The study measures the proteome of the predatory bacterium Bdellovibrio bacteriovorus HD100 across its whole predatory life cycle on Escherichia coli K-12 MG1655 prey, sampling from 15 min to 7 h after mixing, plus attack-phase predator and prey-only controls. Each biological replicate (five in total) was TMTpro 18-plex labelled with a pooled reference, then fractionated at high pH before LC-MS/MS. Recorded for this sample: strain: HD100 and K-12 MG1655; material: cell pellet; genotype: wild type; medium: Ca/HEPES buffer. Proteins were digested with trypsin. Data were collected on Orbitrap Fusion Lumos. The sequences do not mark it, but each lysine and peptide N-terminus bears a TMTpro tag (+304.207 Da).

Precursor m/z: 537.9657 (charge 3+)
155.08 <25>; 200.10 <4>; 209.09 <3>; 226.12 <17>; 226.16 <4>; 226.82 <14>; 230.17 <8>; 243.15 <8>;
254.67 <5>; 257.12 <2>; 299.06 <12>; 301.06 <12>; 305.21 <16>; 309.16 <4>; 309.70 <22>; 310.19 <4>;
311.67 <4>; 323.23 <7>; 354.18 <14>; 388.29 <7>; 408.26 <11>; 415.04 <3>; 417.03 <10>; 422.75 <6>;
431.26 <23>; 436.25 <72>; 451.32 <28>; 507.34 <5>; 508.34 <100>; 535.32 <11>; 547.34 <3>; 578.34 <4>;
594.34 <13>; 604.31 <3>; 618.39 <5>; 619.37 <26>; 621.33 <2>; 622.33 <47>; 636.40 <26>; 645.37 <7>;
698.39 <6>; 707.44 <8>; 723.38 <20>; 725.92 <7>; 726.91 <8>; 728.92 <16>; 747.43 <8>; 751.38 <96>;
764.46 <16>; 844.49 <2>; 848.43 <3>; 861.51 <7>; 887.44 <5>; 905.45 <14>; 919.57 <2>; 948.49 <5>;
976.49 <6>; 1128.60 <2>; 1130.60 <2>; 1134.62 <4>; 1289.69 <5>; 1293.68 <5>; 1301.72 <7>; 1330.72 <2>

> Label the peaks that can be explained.
y1 +K 451.32
y1(2+) 226.16
y2 +G 508.34
y2(2+) 254.67
y3 +Q 636.40
y4 +A 707.44
y5 +G 764.46
y6 +P 861.51
y6(2+) 431.26
b1 +M 436.25
b2 +W 622.33
b3 +E 751.38
b4 +P 848.43
b5 +G 905.45
b6 +A 976.49
y3-H2O 618.39
y3-NH3 619.37
y3-NH3(2+) 310.19
y5-NH3 747.43
y6-NH3 844.49
y6-NH3(2+) 422.75
b5-H2O 887.44
a1 408.26
a2 594.34
a3 723.38
a6 948.49
int PG 155.08
int AQ 200.10
int PGA 226.12
int GAQ 257.12
int PGAQ 354.18
intact tag 305.21

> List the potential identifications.
#1 MWEPGAQGK (confidence 0.99)

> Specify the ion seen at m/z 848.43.
The ion observed at m/z 848.43 is b4. It represents the first 4 residues (MWEP), charge 1+.

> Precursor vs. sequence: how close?
Expected m/z 537.9651; deviation +1.0 ppm.

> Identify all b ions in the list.
b1, b2, b3, b4, b5 and b6.